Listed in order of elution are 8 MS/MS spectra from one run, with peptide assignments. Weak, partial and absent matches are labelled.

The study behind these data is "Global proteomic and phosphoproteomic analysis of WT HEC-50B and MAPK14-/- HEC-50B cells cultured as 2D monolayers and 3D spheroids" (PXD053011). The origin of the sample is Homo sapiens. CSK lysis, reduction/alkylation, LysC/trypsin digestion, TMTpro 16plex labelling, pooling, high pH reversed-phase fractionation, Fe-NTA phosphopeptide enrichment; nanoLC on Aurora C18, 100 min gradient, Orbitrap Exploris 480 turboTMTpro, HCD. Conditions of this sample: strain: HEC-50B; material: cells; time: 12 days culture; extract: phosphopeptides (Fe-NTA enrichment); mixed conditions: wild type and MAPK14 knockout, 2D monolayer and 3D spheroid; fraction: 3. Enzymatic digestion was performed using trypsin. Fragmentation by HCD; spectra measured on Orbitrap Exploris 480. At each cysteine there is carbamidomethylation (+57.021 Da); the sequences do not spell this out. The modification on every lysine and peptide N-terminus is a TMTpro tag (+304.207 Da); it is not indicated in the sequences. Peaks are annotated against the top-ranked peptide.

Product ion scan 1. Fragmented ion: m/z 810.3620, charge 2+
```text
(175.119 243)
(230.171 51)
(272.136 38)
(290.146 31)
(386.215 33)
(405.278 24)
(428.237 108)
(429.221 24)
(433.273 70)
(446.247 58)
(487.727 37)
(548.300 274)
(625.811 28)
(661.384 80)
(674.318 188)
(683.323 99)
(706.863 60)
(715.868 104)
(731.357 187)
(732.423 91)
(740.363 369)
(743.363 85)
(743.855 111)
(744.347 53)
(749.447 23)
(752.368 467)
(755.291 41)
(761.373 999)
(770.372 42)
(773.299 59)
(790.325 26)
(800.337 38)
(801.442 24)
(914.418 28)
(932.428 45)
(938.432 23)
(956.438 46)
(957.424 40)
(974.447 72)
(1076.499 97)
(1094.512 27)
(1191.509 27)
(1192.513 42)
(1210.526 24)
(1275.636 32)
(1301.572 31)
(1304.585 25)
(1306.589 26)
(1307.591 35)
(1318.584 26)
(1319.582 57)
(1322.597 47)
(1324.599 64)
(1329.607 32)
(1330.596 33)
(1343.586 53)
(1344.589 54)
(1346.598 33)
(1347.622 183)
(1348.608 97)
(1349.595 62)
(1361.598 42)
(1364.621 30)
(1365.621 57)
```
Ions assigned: 175.119 y1; 290.146 y2; 446.247 y3; 433.273 b1; 548.300 b2; 661.384 b3; 732.423 b4; 272.136 y2-H2O; 428.237 y3-H2O; 429.221 y3-NH3; 790.325 y6-H3PO4; 974.447 y8-H3PO4; 487.727 y8-H3PO4²⁺; 801.442 b5-H3PO4; 1076.499 b7-H3PO4; 1347.622 b9-H3PO4; 674.318 b9-H3PO4²⁺; 405.278 a1; 761.373 p-H3PO4²⁺
Peptide: QDLAS(+79.97)CDRDR (confidence 99%)
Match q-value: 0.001
Protein match: Putative RNA-binding protein Luc7-like 2 (LUC7L2, Q9Y383)
Location: 343-352
Specificity: one end was not made by the enzyme

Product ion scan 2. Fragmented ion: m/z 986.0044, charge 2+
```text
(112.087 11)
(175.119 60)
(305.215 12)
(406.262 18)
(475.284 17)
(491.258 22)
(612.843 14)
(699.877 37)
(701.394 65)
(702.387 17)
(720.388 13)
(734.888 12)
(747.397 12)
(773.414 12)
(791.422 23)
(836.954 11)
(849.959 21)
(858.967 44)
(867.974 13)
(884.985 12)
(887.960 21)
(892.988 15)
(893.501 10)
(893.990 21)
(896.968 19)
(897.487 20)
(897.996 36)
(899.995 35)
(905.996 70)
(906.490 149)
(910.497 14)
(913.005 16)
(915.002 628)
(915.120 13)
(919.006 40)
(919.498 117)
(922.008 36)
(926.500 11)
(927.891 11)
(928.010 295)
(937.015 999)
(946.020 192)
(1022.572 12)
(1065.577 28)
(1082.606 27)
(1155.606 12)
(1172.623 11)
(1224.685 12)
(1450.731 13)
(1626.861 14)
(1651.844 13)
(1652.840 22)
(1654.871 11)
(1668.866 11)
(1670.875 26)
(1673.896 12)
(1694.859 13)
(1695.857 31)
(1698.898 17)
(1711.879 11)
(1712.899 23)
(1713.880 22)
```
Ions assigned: 175.119 y1; 491.258 y4; 701.394 y6; 1082.606 y9; 1224.685 y11; 612.843 y11²⁺; 699.877 y13²⁺; 406.262 b1; 1065.577 y9-NH3; 475.284 b2-H3PO4; 720.388 b5-H3PO4; 791.422 b6-H3PO4; 1698.898 b14-H3PO4; 849.959 b14-H3PO4²⁺; 937.015 p-H3PO4²⁺; 112.087 imm R-NH3; 305.215 intact tag
Peptide: TS(+79.97)SSAAPQRPISTQR (confidence 80%) / TSSS(+79.97)AAPQRPISTQR (confidence 5%)
Same sequence; the site is what is uncertain.
Protein match: Microtubule-associated protein RP/EB family member 1 (MAPRE1, Q15691)
Location: 154-168

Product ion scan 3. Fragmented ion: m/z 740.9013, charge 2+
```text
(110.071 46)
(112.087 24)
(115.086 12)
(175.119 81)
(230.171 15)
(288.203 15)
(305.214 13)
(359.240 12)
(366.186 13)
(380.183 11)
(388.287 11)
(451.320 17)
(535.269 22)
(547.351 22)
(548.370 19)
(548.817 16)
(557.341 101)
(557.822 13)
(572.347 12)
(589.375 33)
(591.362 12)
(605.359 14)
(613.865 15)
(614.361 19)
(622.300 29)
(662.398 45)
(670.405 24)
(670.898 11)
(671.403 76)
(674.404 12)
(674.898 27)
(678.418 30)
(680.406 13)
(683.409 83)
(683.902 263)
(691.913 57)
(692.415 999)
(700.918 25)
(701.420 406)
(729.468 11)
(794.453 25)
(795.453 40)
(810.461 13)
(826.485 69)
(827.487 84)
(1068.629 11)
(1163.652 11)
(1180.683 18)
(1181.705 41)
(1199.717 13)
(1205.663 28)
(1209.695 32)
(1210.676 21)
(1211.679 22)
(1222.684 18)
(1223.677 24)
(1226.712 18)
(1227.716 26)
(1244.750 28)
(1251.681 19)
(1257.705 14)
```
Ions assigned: 175.119 y1; 288.203 y2; 359.240 y3; 557.341 y5; 589.375 b2; 794.453 y8-H3PO4; 572.347 b2-NH3; 826.485 b5-H3PO4; 691.913 p-H3PO4²⁺; 112.087 imm R-NH3; 305.214 intact tag
Peptide: QRPAS(+79.97)PTAIR (confidence 85%)
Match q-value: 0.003
Protein match: Plakophilin-4 (PKP4, Q99569)
Location: 277-286
Specificity: one end was not made by the enzyme

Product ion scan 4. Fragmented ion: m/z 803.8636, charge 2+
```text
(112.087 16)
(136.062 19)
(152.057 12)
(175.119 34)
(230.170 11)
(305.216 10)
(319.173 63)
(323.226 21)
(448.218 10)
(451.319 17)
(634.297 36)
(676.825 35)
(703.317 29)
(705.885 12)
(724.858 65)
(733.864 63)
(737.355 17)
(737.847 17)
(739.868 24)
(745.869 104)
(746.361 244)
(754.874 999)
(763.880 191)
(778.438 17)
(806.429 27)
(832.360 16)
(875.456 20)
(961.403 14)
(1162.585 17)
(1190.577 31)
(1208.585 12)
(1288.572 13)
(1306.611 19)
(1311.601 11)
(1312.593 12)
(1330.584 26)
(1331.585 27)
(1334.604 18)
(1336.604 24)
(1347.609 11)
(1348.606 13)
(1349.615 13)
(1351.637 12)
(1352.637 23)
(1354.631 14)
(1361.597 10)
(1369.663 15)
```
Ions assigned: 175.119 y1; 319.173 y3; 448.218 y4; 634.297 y5; 806.429 b4; 1288.572 b7; 703.317 y6-H3PO4; 832.360 y7-H3PO4; 961.403 y8-H3PO4; 875.456 b5-H3PO4; 1190.577 b7-H3PO4; 778.438 a4; 754.874 p-H3PO4²⁺; 112.087 imm R-NH3; 305.216 intact tag
Peptide: SREES(+79.97)WESGR (confidence 99%)
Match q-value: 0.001
Protein match: Putative RNA-binding protein Luc7-like 1 (LUC7L, Q9NQ29)
Location: 332-341
Specificity: one end was not made by the enzyme

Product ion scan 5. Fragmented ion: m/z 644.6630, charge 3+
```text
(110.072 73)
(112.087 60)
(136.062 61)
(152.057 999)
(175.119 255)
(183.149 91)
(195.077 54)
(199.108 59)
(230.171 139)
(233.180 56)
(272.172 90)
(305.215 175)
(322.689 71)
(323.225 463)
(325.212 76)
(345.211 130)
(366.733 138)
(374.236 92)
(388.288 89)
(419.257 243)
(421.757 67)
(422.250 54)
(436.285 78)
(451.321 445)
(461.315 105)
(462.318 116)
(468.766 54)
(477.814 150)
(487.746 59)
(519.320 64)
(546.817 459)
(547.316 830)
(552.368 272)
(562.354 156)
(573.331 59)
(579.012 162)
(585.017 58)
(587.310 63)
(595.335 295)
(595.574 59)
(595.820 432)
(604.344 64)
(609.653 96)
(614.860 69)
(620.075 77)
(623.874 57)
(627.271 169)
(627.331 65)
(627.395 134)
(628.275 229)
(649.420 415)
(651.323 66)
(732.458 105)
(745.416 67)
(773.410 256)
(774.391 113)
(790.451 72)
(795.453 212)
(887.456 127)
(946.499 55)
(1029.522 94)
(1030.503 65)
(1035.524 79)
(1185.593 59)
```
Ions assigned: 451.321 y1; 552.368 y2; 649.420 y3; 325.212 y3²⁺; 419.257 b1; 547.316 b2; 773.410 b4; 887.456 b5; 732.458 y4-H3PO4; 366.733 y4-H3PO4²⁺; 595.820 y8-H3PO4²⁺; 1185.593 b8-H3PO4; 519.320 a2; 745.416 a4; 305.215 intact tag
Peptide: NQPENSQT(+79.97)PTK (confidence 98%)
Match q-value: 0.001
Protein match: Cell division cycle protein 20 homolog (CDC20, Q12834)
Location: 99-109
Specificity: one end was not made by the enzyme

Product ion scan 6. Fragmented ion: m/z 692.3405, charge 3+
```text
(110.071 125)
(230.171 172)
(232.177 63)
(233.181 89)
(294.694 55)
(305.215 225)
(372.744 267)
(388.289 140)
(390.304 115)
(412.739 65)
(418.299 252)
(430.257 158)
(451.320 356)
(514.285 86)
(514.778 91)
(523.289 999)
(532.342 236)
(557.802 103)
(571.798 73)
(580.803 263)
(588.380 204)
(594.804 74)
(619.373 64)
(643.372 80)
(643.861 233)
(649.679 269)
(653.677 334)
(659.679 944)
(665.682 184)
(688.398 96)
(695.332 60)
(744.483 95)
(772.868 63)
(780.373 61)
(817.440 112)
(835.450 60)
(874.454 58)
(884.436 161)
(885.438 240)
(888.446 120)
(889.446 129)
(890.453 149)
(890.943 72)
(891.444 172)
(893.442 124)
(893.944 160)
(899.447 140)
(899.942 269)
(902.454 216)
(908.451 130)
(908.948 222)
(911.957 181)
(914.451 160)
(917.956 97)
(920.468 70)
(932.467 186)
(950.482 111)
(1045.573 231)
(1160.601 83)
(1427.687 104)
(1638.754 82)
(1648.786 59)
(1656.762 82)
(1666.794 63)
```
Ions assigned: 451.320 y1; 588.380 y2; 294.694 y2²⁺; 744.483 y3; 372.744 y3²⁺; 430.257 y4²⁺; 1045.573 y6; 523.289 y6²⁺; 1160.601 y7; 580.803 y7²⁺; 418.299 b1; 532.342 b2; 619.373 b3; 514.285 y6-H2O²⁺; 514.778 y6-NH3²⁺; 571.798 y7-H2O²⁺; 780.373 y11-H3PO4²⁺; 688.398 b4-H3PO4; 817.440 b5-H3PO4; 932.467 b6-H3PO4; 695.332 b10-H3PO4²⁺; 390.304 a1; 659.679 p-H3PO4³⁺; 110.071 imm H; 305.215 intact tag
Peptide: LNSS(+79.97)EN(+0.98)GEDRHK (confidence 90%)
Protein match: Arginine/serine-rich coiled-coil protein 2 (RSRC2, Q7L4I2)
Location: 102-113

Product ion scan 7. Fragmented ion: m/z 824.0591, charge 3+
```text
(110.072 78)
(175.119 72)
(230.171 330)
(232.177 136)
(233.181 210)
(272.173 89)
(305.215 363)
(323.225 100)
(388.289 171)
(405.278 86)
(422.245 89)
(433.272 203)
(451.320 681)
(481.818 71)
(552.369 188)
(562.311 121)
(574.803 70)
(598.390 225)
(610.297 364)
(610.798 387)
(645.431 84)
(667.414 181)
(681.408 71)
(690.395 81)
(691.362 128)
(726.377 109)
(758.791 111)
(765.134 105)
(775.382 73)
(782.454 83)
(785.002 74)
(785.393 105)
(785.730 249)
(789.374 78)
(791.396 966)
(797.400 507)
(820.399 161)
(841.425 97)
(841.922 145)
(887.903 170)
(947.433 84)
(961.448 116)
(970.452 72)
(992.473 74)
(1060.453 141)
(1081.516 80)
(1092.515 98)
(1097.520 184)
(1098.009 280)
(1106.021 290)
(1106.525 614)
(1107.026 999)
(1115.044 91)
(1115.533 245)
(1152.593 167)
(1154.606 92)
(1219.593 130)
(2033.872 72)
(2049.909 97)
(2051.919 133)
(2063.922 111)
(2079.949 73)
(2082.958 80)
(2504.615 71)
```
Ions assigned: 451.320 y1; 598.390 y2; 433.272 b1; 562.311 b2; 691.362 b3; 820.399 b4; 1219.593 b7; 610.297 b7²⁺; 667.414 y3-H3PO4; 1152.593 y8-H3PO4; 405.278 a1; 305.215 intact tag; 610.798 b7²⁺ 13C
Peptide: QEEERQDGGQNES(+79.97)FK isolated at M+1 (confidence 98%)
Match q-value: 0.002
Protein match: Probable ATP-dependent RNA helicase DDX46 (DDX46, Q7L014)
Location: 916-930

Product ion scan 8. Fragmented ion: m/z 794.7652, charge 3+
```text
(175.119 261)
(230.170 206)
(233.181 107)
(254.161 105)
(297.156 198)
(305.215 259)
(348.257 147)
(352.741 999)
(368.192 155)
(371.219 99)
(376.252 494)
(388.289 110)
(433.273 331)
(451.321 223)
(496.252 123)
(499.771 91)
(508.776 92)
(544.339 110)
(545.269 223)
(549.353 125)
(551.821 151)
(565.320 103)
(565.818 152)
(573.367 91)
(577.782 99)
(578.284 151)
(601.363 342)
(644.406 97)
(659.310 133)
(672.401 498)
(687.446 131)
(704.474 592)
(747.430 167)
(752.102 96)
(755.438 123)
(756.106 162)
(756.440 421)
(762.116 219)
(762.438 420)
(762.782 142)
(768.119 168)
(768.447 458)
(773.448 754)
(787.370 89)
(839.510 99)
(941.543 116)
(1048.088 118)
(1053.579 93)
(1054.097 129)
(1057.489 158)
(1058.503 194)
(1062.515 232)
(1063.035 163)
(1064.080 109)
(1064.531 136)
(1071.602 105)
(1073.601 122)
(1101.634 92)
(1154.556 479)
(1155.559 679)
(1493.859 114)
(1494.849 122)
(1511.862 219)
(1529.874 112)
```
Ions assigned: 451.321 y1; 704.474 y3; 352.741 y3²⁺; 376.252 b1; 433.273 b2; 601.363 b4; 672.401 b5; 773.448 b6; 941.543 b8; 687.446 y3-NH3; 1511.862 y12-H3PO4; 756.440 y12-H3PO4²⁺; 755.438 b6-H2O; 348.257 a1; 573.367 a4; 644.406 a5; 254.161 int PR; 297.156 int PAQ; 368.192 int PAQA; 496.252 int PAQAQ; 305.215 intact tag
Peptide: AGPAATPAQAQAAST(+79.97)PRK (confidence 85%)
Protein match: Treacle protein (TCOF1, Q13428)
Location: 969-986
Specificity: one end was not made by the enzyme